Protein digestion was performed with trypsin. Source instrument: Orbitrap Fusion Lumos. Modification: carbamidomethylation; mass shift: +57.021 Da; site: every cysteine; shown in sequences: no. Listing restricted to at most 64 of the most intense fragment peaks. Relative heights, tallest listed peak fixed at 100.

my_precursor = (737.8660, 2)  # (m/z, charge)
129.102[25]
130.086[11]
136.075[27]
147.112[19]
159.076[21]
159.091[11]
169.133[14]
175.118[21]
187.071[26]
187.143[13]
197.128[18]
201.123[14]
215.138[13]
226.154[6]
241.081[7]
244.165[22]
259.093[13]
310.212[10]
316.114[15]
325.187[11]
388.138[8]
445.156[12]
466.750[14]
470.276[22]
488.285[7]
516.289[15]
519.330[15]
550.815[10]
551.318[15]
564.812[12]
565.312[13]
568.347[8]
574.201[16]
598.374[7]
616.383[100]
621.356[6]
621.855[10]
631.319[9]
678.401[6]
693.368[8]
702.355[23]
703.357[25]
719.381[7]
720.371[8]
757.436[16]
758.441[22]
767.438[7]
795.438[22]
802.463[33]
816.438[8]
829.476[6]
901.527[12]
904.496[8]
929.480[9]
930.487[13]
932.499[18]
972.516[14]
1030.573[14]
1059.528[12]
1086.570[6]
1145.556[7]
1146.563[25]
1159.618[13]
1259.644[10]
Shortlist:
#1 DAEEEVWPPFKK (very high, 99%)
Chemical formula: C69H99N15O21
Share of listed intensity explained: 38%
Cleavages seen: 8 of 11
Observed mass: 1473.717 Da
Stretches of unproven order: D1-A2, P9-K11
Identified fragments:
| m/z | ion |
|---|---|
| 616.38 | y5 |
| 802.46 | y6 |
| 187.07 | b2 |
| 129.10 | y1-H2O |
| 470.28 | internal-PPFK |
| 159.08 | a2 |
| 147.11 | y1 |
| 574.20 | b5 |
| 519.33 | y4 |
| 316.11 | b3 |
| 1030.57 | y8 |
| 1159.62 | y9 |
| 445.16 | b4 |
| 901.53 | y7 |
| 130.09 | y1-NH3 |
| 159.09 | imm. W |
| 388.14 | internal-EEE |